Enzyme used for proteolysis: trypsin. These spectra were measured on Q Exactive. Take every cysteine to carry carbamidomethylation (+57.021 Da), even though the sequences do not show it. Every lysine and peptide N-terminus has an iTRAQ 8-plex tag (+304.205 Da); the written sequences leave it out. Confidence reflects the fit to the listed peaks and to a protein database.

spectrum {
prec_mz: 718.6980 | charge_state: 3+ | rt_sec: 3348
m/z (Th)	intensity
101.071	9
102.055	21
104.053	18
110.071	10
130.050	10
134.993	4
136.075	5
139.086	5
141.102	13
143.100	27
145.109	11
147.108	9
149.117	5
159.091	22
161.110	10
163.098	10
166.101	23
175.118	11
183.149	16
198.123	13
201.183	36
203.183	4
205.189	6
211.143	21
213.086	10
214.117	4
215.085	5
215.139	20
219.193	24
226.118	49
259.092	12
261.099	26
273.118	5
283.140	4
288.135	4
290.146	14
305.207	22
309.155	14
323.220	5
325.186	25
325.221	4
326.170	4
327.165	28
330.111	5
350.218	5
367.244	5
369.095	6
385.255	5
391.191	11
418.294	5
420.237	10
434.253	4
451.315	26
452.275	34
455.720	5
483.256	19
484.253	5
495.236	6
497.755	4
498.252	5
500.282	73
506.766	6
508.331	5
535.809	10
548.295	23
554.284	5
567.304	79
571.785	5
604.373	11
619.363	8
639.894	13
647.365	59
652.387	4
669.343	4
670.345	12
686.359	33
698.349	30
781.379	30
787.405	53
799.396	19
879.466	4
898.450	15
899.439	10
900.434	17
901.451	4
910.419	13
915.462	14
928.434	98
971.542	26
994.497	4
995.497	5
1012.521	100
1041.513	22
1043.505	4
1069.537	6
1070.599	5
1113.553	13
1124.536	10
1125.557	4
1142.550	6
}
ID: FDMTEITPQTWPLRD
Confidence: 0.99
Also possible: -
PTMs: only the fixed ones
Formula: C90[13C]7H148N23[15N]O29S
Theoretical neutral mass: 2153.0770 Da
Matched intensity: 60%
Bond coverage: 12 of 14
Taxon: Ctenopharyngodon idella
Measured neutral mass: 2153.072 Da
Order not shown by the fragments: P12-L13, R14-D15
Ions assigned: 290.146 y2, 500.282 y4, 686.359 y5, 787.405 y6, 915.462 y7, 1012.521 y8, 506.766 y8^2+, 1113.553 y9, 452.275 b1, 567.304 b2, 698.349 b3, 799.396 b4, 928.434 b5, 1041.513 b6, 1142.550 b7, 273.118 y2-NH3, 483.256 y4-NH3, 669.343 y5-NH3, 898.450 y7-NH3, 994.497 y8-H2O, 995.497 y8-NH3, 497.755 y8-H2O^2+, 498.252 y8-NH3^2+, 781.379 b4-H2O, 910.419 b5-H2O, 1124.536 b7-H2O, 670.345 a3, 900.434 a5, 183.149 internal-PL-CO, 198.123 internal-PQ-CO, 211.143 internal-PL, 215.139 internal-IT, 226.118 internal-PQ, 288.135 internal-TW, 309.155 internal-TPQ-H2O, 327.165 internal-TPQ, 367.244 internal-PLR, 101.071 Imm-Q, 102.055 Imm-E, 104.053 Imm-M, 159.091 Imm-W